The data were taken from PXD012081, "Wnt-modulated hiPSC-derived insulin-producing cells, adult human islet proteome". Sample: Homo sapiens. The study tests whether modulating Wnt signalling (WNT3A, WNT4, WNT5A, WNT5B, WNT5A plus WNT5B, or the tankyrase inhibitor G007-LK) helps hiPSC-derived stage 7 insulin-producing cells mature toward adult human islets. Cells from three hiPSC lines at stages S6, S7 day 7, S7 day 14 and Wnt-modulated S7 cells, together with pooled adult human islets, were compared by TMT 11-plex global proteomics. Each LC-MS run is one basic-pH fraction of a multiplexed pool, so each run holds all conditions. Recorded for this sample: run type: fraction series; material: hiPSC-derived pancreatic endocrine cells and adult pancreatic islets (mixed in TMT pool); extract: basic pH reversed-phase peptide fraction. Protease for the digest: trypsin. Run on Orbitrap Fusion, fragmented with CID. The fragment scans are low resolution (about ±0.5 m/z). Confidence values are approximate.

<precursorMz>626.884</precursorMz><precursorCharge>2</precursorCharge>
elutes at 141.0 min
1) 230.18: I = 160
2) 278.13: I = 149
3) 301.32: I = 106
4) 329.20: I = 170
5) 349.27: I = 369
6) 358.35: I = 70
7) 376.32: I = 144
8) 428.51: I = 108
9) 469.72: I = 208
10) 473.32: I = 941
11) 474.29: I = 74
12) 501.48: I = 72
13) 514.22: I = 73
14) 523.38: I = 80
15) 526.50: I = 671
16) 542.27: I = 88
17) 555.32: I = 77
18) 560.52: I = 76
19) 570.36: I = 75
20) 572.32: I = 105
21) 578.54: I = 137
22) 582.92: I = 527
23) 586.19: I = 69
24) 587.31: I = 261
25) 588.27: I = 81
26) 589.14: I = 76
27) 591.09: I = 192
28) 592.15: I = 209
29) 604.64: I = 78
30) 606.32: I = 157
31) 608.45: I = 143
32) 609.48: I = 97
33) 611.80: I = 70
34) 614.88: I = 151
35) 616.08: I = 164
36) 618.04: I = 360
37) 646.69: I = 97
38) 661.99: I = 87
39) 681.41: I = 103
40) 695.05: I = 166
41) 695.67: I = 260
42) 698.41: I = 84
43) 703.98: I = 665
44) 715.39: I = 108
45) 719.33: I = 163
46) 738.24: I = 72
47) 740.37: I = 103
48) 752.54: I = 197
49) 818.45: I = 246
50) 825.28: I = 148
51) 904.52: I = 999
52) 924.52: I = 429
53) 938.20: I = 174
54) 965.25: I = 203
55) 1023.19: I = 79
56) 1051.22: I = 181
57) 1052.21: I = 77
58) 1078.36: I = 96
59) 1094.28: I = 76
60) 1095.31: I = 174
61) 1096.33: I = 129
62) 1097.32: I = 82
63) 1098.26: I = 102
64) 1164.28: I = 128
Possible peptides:
  [TMT6plex]-VVSGFVFLR | 90%
Modified residues: a TMT 6/10/11-plex tag on the N-terminus
Elemental formula: C58[13C]4H98N13[15N]O13
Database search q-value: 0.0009
Precursor neutral mass: 1251.753 Da
Order not fixed by the main ion series: S3-G4, F7-R9
Fragment assignments:
1) 230.18: I = 160 (n/a)
2) 278.13: I = 149 (n/a)
3) 301.32: I = 106 (a1)
4) 329.20: I = 170 (b1)
5) 349.27: I = 369 (n/a)
6) 358.35: I = 70 (n/a)
7) 376.32: I = 144 (n/a)
8) 428.51: I = 108 (n/a)
9) 469.72: I = 208 (n/a)
10) 473.32: I = 941 (n/a)
11) 474.29: I = 74 (n/a)
12) 501.48: I = 72 (n/a)
13) 514.22: I = 73 (n/a)
14) 523.38: I = 80 (n/a)
15) 526.50: I = 671 (n/a)
16) 542.27: I = 88 (n/a)
17) 555.32: I = 77 (b4-17)
18) 560.52: I = 76 (n/a)
19) 570.36: I = 75 (n/a)
20) 572.32: I = 105 (b4)
21) 578.54: I = 137 (n/a)
22) 582.92: I = 527 (n/a)
23) 586.19: I = 69 (n/a)
24) 587.31: I = 261 (n/a)
25) 588.27: I = 81 (n/a)
26) 589.14: I = 76 (n/a)
27) 591.09: I = 192 (n/a)
28) 592.15: I = 209 (n/a)
29) 604.64: I = 78 (n/a)
30) 606.32: I = 157 (n/a)
31) 608.45: I = 143 (n/a)
32) 609.48: I = 97 (n/a)
33) 611.80: I = 70 (n/a)
34) 614.88: I = 151 (n/a)
35) 616.08: I = 164 (n/a)
36) 618.04: I = 360 (p-18^2+)
37) 646.69: I = 97 (n/a)
38) 661.99: I = 87 (n/a)
39) 681.41: I = 103 (y5)
40) 695.05: I = 166 (n/a)
41) 695.67: I = 260 (n/a)
42) 698.41: I = 84 (n/a)
43) 703.98: I = 665 (n/a)
44) 715.39: I = 108 (n/a)
45) 719.33: I = 163 (b5)
46) 738.24: I = 72 (n/a)
47) 740.37: I = 103 (n/a)
48) 752.54: I = 197 (n/a)
49) 818.45: I = 246 (b6)
50) 825.28: I = 148 (y7)
51) 904.52: I = 999 (n/a)
52) 924.52: I = 429 (y8)
53) 938.20: I = 174 (n/a)
54) 965.25: I = 203 (n/a)
55) 1023.19: I = 79 (n/a)
56) 1051.22: I = 181 (n/a)
57) 1052.21: I = 77 (n/a)
58) 1078.36: I = 96 (n/a)
59) 1094.28: I = 76 (n/a)
60) 1095.31: I = 174 (n/a)
61) 1096.33: I = 129 (n/a)
62) 1097.32: I = 82 (n/a)
63) 1098.26: I = 102 (n/a)
64) 1164.28: I = 128 (n/a)